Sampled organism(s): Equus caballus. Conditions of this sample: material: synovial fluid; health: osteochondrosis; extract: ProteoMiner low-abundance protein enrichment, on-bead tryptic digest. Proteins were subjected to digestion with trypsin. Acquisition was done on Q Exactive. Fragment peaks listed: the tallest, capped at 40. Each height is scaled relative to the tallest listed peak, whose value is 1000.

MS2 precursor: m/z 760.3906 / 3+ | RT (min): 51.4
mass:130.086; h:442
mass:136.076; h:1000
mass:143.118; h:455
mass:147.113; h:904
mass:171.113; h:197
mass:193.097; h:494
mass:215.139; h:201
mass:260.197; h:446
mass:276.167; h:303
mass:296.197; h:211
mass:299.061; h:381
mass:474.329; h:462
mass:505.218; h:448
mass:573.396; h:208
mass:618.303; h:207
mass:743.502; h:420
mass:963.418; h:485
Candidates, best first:
1. GYFHIETDTQTNEGIVTLIK	0.90
Mods: none
Chemical formula: C102H159N25O34
Protein match: Desmoglein 2 (DSG2, A0A3Q2ICB7)
Position in protein: 382-401
Taxon: Equus caballus
Observed mass: 2278.150 Da
Fragment annotation: 147.113: y1, 260.197: y2, 474.329: y4, 573.396: y5, 743.502: y7, 505.218: b4, 618.303: b5, 963.418: b8, 130.086: y1-NH3, 193.097: a2, 143.118: internal GI-CO, 171.113: internal GI, 215.139: internal TL, 136.076: imm Y